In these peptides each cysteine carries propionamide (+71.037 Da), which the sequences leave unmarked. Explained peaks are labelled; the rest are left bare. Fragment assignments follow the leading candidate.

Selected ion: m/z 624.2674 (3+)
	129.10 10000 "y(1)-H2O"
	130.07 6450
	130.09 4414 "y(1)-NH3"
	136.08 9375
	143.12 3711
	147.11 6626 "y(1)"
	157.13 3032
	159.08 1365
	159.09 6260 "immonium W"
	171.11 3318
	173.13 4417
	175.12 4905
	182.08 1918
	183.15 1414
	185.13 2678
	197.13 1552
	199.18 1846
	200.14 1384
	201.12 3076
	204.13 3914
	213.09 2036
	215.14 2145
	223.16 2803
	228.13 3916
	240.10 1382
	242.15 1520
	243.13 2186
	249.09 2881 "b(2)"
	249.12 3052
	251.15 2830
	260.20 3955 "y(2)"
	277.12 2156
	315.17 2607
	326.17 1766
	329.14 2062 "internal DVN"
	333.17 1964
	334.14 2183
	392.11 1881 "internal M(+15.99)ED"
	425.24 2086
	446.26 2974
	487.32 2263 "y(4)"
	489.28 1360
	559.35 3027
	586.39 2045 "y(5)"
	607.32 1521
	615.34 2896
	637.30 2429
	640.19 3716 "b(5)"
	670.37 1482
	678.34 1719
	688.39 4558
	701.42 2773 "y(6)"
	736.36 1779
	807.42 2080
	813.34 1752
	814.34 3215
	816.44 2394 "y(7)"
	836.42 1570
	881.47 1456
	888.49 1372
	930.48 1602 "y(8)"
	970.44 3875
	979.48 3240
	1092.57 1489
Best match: TM(+15.99)M(+15.99)EDWDNDDVNLLK, 99%
Modified residues: oxidation on M2 and oxidation on M3; Molecular formula: C77H119N19O31S2; Calculated monoisotopic mass: 1869.7761 Da; Matched intensity: 28%; Protein match: Acetohydroxy-acid reductoisomerase (PANT1444_LOCUS11805, A0A7S0ERF5); Precursor neutral mass: 1869.780 Da

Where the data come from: The study isolates and characterises a virophage (PgVV-14T) that co-infects the alga Phaeocystis globosa together with the giant virus PgV-14T. Proteomics was done on purified viral particles, a virophage-only lysate, and infected versus control cells at early, middle and late infection (4, 6 and 8 h). Conditions of this sample: method: Q Exactive HF. Proteins were cut into peptides with trypsin. The spectra were recorded with HCD fragmentation.